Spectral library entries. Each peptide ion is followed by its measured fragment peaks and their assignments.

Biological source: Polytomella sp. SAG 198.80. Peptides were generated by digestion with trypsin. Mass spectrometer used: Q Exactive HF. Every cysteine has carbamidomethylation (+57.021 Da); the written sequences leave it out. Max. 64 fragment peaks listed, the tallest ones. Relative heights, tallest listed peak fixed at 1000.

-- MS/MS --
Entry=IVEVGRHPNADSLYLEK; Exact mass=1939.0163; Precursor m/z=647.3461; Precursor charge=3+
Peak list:
136.076 81 <imm Y>;
171.149 81;
185.165 117 <a2>;
389.240 71 <y3>;
422.220 103;
489.245 74;
507.274 361;
520.246 115;
532.250 105;
552.306 108 <y4>;
565.293 72;
575.292 71 <y10++>;
579.785 133;
588.790 126;
620.364 109;
622.292 75;
629.324 394 <b12-H2O++>;
638.323 286 <b12++>;
649.365 238;
654.394 112 <b6>;
664.848 105;
670.325 164;
694.336 124;
717.359 114;
719.439 161;
719.858 187;
733.349 183;
734.383 172;
746.368 71;
750.385 179 <y13++>;
765.415 66;
780.856 74;
787.451 149;
791.447 261 <b7>;
799.912 249 <y14++>;
830.446 118;
835.425 248;
838.376 226;
843.432 818;
848.418 95;
855.422 177 <y15-H2O++>;
864.439 577 <y15++>;
877.424 70;
882.504 214;
887.905 153;
894.449 323;
913.458 303;
916.492 67;
953.520 231;
958.453 327;
976.467 190;
995.510 369;
1013.539 1000;
1051.520 229;
1057.527 286;
1063.500 92;
1083.516 105;
1128.556 226;
1149.582 97 <y10>;
1176.566 196;
1180.580 208;
1243.584 297;
1257.632 193 <b12-H2O>;
1339.629 210
Certainty: 0.99